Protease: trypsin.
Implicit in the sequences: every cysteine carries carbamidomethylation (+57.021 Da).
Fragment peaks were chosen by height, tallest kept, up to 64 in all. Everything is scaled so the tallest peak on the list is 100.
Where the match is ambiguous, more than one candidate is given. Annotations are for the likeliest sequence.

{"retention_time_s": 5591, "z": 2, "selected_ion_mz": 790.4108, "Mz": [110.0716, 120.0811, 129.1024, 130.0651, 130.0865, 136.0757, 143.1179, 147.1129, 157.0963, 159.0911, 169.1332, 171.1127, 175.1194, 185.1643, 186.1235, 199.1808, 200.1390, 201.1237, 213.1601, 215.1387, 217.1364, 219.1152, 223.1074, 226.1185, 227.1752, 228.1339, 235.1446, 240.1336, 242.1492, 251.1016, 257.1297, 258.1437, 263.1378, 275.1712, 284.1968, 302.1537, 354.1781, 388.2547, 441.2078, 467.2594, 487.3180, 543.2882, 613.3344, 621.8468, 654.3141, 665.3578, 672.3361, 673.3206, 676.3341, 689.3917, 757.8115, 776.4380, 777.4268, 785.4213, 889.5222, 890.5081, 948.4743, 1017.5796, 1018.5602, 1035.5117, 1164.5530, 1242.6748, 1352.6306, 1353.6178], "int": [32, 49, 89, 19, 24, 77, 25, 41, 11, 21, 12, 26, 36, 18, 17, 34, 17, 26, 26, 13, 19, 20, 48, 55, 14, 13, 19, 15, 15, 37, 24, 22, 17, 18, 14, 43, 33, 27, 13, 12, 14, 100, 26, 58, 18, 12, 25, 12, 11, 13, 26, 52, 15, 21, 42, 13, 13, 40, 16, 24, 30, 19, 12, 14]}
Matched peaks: 129.10 y1-H2O | 130.09 y1-NH3 | 136.08 immonium Y | 147.11 y1 | 223.11 a2 | 251.10 b2 | 258.14 y2-NH3 | 275.17 y2 | 302.15 internal-AMV | 354.18 internal-PQQ | 388.25 y3 | 441.21 internal-SPQQ | 467.26 internal-PQQI | 487.32 y4 | 613.33 y11-NH3++ | 621.85 y11++ | 665.36 y12++ | 689.39 y6 | 776.44 y7 | 889.52 y8 | 1017.58 y9 | 1242.67 y11
Hits: {"SYSPQQISAMVLQK": 0.99}
PTMs: none | Observed mass: 1578.807 Da